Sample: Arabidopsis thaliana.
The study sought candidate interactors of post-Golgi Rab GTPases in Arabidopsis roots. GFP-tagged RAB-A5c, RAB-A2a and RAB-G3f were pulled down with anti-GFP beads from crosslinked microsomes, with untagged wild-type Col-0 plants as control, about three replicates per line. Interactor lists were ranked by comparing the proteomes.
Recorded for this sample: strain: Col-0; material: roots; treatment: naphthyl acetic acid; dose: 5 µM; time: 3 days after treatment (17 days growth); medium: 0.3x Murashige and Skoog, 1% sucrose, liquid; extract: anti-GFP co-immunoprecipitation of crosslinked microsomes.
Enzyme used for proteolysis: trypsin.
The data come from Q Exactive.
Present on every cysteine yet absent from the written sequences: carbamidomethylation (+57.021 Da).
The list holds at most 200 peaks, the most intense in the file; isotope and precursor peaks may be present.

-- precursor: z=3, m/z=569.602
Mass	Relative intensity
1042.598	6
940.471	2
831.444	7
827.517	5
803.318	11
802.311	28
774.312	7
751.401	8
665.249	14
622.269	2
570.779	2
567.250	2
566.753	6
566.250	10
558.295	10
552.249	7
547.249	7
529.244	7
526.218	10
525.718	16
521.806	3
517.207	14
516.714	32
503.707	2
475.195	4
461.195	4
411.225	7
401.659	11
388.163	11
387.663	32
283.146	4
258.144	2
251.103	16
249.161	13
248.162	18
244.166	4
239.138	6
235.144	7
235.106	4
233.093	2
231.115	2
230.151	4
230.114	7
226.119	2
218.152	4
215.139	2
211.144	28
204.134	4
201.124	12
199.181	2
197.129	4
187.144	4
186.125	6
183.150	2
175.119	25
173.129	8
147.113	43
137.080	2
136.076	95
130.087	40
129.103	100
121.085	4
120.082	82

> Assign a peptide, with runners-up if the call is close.
DYDRDHFTVFYTK
Confidence: 0.90
Other candidates: none

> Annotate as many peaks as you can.
- y_1, 147.11
- y_2, 248.16
- y_3, 411.23
- y_4, 558.30
- b_5, 665.25
- b_6, 802.31
- b_6^2+, 401.66
- b_7^2+, 475.20
- b_8^2+, 525.72
- y_1-H2O, 129.10
- y_1-NH3, 130.09
- y_2-H2O, 230.15
- b_8-H2O^2+, 516.71
- b_8-NH3^2+, 517.21
- b_9-H2O^2+, 566.25
- a_2, 251.10
- internal TV-CO, 173.13
- internal TV, 201.12
- Imm-F, 120.08
- Imm-Y, 136.08
- Imm-F isotope, 121.09
- Imm-Y isotope, 137.08
- b_8^2+ isotope, 526.22
- b_9-H2O^2+ isotope, 566.75
- b_9-H2O^2+ 2nd isotope, 567.25
- b_6 isotope, 803.32

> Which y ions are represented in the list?
y1, y2, y3 and y4.

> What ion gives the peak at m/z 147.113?
The annotation at m/z 147.113 is y_1, which stands for the last residue (K), charge 1+.

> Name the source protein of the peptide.
Uncharacterized protein At3g23190 (At3g23190, Q570L1), residues 109 to 121; number of other genes with the same peptide: 1.

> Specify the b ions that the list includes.
b5, b6, b7 and b8.